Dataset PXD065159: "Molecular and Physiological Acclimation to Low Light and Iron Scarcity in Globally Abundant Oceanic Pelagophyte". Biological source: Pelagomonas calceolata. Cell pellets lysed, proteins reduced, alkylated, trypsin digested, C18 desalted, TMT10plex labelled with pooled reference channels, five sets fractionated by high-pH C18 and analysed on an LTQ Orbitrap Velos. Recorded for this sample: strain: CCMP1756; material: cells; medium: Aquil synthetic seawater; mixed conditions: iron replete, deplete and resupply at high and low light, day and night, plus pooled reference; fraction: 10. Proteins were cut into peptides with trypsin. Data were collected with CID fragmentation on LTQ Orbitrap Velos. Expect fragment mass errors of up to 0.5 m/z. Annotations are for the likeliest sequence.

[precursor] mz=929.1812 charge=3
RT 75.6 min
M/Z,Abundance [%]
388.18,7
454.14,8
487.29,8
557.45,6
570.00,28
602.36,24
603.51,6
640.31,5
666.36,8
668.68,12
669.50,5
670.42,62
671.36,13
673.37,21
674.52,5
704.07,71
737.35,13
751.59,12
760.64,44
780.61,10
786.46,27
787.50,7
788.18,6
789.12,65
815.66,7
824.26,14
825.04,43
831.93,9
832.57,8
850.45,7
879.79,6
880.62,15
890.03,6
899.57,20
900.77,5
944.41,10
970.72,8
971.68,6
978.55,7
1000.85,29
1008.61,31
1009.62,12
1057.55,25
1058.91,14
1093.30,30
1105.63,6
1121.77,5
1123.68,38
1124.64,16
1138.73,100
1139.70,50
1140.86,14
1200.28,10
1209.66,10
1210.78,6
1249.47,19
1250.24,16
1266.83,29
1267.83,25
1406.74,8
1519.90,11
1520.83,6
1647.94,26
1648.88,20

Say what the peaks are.
388.18  y3+
487.29  y4+
602.36  y5+
673.37  y6+
786.46  y7+
899.57  y8+
970.72  y9+
1138.73  y11+
570.00  y11++
1209.66  y12+
1266.83  y13+
831.93  y17++
1058.91  y21++
557.45  b3+
670.42  b4+
1008.61  b7+
1123.68  b8+
1406.74  b11+
704.07  b11++
1519.90  b12+
760.64  b12++
789.12  b13++
1647.94  b14+
1000.85  b18++
1057.55  b19++
1249.47  b23++
1121.77  y11-NH3+
1105.63  b8-H2O+
751.59  b12-H2O++
815.66  b14-H2O++
880.62  b6+ or y18-H2O++
944.41  b17++ or y19-H2O++
603.51  y5+ iso1
671.36  b4+ iso1
674.52  y6+ iso1
787.50  y7+ iso1
971.68  y9+ iso1
1009.62  b7+ iso1
1124.64  b8+ iso1
1139.70  y11+ iso1
1210.78  y12+ iso1
1267.83  y13+ iso1
1520.83  b12+ iso1
1648.88  b14+ iso1

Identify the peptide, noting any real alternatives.
(tmt)-TPELPLQDPDALGAPAAIIADVVNR, 0.99

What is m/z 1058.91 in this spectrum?
mz=1058.91; ion=y21++; description=the last 21 residues (PLQDPDALGAPAAIIADVVNR), charge 2+

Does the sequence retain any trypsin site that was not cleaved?
No missed cleavages.